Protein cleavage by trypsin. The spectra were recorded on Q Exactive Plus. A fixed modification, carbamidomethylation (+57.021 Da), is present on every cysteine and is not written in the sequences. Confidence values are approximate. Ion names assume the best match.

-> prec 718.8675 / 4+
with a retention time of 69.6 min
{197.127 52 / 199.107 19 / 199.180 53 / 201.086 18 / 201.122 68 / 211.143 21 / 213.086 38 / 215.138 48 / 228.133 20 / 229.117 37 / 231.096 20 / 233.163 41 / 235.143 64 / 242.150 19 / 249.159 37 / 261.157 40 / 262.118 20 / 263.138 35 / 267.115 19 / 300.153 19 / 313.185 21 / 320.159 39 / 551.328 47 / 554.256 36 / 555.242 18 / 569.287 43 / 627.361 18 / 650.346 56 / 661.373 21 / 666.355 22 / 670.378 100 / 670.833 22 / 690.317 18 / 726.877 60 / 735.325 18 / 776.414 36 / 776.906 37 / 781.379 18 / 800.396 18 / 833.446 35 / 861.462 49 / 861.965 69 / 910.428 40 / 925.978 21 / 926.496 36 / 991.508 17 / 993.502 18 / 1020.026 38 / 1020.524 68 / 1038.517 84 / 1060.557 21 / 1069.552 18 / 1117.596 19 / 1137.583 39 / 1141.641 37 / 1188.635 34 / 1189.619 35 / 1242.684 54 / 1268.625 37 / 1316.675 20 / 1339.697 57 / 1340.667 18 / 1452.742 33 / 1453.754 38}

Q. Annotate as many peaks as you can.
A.
| m/z | ion |
|---|---|
| 242.150 | int ALG |
| 300.153 | int EGL |
| 313.185 | b3 |
| 551.328 | y4 |
| 554.256 | b6-H2O |
| 555.242 | b6-NH3 |
| 666.355 | y5 |
| 726.877 | y12^2 |
| 735.325 | b7 |
| 776.414 | y13^2 |
| 781.379 | y6 |
| 861.462 | y15^2 |
| 861.965 | y15^2 M+1 |
| 910.428 | y7 |
| 925.978 | y16^2 |
| 1020.026 | y18^2 |
| 1020.524 | y18^2 M+1 |
| 1038.517 | y8 |
| 1060.557 | y19-H2O^2 |
| 1069.552 | y19^2 |
| 1137.583 | y9 |
| 1268.625 | y10 |
| 1340.667 | b25-H2O^2 |
| 1452.742 | y12 |
| 1453.754 | y12 M+1 |

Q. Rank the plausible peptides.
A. QALGDSYVSTEGLVLAMVKEDDKFTR (prob. 99%)

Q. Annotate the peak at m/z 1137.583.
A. You are looking at y9 at m/z 1137.583, which corresponds to the last 9 residues (VKEDDKFTR), charge 1+.

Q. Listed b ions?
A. b3 and b7.

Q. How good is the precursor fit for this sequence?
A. Theoretical m/z 718.8654; mass error +2.9 ppm.

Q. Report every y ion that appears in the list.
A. y4, y5, y6, y7, y8, y9, y10, y12, y13, y15, y16, y18 and y19.